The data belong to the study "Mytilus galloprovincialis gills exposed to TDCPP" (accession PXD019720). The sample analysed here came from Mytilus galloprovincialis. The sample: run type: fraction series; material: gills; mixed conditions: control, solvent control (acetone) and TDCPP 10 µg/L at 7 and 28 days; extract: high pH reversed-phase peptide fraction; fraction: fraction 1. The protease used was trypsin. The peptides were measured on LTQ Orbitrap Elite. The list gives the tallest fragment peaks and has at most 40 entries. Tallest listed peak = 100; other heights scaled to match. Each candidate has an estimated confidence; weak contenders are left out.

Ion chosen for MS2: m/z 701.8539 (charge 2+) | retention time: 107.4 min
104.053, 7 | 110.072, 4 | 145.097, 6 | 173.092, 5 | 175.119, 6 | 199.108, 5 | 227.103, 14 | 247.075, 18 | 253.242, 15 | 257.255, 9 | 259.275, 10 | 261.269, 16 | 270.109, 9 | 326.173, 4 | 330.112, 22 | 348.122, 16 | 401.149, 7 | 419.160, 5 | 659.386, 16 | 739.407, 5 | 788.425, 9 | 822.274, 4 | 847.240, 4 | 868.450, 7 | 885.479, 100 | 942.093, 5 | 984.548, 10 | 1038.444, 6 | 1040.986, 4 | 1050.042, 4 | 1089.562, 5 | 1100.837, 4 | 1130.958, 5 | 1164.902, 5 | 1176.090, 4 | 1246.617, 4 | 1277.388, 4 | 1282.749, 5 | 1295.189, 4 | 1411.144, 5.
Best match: MDTAVPEVTNLGR, 0.99
Molecular formula: C58H99N17O21S; Intensity explained: 65%; Protein: Heparan sulfate proteoglycan 2 (Perlecan) (MGAL_10B082162, A0A8B6H9R0); Organism: Mytilus galloprovincialis; Order taken from the database: M1-D2, V8-G12
Ion assignments: immonium M 104.053; TA-CO internal 145.097; TA internal 173.092; y1 175.119; PE-CO internal 199.108; PE internal 227.103; b2 247.075; VPE internal 326.173; b3-H2O 330.112; b3 348.122; b4-H2O 401.149; b4 419.160; y6 659.386; y7 788.425; y8-NH3 868.450; y8 885.479; y9 984.548